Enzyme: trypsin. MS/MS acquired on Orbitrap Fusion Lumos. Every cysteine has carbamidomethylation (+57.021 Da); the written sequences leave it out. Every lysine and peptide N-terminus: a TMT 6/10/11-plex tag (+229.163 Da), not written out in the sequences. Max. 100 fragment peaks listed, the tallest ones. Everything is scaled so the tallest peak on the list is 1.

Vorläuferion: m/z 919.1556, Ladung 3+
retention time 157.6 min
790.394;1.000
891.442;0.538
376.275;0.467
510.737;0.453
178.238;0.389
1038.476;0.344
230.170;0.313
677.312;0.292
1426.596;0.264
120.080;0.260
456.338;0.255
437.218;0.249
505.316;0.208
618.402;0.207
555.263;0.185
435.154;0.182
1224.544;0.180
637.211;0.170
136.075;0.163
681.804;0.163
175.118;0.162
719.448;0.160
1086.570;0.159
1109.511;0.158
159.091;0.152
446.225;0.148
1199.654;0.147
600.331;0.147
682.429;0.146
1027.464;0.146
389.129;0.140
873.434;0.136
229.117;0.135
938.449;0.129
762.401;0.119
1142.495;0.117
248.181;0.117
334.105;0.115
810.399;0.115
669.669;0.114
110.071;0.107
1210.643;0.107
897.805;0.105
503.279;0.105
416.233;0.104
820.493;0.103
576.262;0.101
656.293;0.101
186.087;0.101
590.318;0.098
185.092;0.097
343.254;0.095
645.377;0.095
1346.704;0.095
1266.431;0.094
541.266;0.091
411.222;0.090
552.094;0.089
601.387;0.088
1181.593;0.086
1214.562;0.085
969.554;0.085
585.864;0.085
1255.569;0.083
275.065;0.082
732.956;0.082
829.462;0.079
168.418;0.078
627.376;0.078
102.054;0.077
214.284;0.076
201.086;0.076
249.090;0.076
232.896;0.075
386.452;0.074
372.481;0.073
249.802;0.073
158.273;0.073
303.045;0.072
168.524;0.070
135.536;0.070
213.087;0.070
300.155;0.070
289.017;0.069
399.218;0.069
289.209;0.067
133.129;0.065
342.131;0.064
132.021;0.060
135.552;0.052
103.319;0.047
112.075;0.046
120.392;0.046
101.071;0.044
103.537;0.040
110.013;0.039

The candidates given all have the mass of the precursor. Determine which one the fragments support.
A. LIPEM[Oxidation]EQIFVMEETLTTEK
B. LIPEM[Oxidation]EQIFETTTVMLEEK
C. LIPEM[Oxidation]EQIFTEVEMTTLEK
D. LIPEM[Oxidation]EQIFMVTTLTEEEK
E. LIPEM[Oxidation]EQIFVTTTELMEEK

LIPEM[Oxidation]EQIFTEVEMTTLEK, choice C. The b and y ion matches total 11 for A, 10 for B, 13 for C, 10 for D and 9 for E.

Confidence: confident, 99%
Fragment matches: y1 = 376.275, y2 = 505.316, y3 = 618.402, y4 = 719.448, y5 = 820.493, y8++ = 590.318, b1 = 343.254, b2 = 456.338, b4 = 682.429, b5 = 829.462, b7 = 1086.570, b8 = 1199.654, b9 = 1346.704, Q immonium = 101.071, E immonium = 102.054, F immonium = 120.080, cleaved tag = 230.170